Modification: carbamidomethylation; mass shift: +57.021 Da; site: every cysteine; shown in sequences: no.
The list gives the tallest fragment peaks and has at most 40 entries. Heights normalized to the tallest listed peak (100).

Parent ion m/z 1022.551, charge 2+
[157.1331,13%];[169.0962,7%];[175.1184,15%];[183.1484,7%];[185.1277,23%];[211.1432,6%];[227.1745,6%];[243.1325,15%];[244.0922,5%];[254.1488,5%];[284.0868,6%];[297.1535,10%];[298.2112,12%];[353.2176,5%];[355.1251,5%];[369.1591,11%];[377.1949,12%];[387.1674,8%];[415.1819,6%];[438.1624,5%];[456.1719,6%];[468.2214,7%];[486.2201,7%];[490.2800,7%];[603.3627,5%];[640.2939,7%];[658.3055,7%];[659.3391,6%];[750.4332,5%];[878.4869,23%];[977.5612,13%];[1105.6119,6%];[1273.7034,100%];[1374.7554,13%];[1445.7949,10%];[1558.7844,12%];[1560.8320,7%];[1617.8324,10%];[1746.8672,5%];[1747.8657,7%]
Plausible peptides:
1) ALIEGDATPAQVGAFLIAMR (90%)
Mods: none
Molecular formula: C91H150N24O27S
Calculated monoisotopic mass: 2043.0823 Da
Bond coverage: 15 of 19
Taxon: Nitrospira moscoviensis
Neutral mass: 2043.087 Da
Order not shown by the fragments: A1-L2, P9-A10, G13-A14, A18-M19
Assigned peaks:
y_1 175.12
y_3 377.19
y_4 490.28
y_5 603.36
y_6 750.43
y_8 878.49
y_9 977.56
y_10 1105.61
y_12 1273.70
y_13 1374.76
y_14 1445.79
y_15 1560.83
y_16 1617.83
y_17 1746.87
b_2 185.13
b_3 298.21
a_2 157.13
int(PA) 169.10
int(LI) 227.17
int(IE) 243.13
int(GDA) 244.09
int(PAQ) 297.15
int(IEGD) 415.18
y_17 13C 1747.87

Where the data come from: The sample material stems from Nitrospira moscoviensis. Conditions of this sample: run type: fraction series; strain: M-1; genome: NZ_CP011801.1; material: cells; medium: NOB mineral salts medium with nitrite; setting: membrane bioreactor, steady state; extract: soluble protein fraction, high pH reversed-phase fractionated; fraction: high pH fraction 8. For digestion, trypsin was used. MS used: Q Exactive.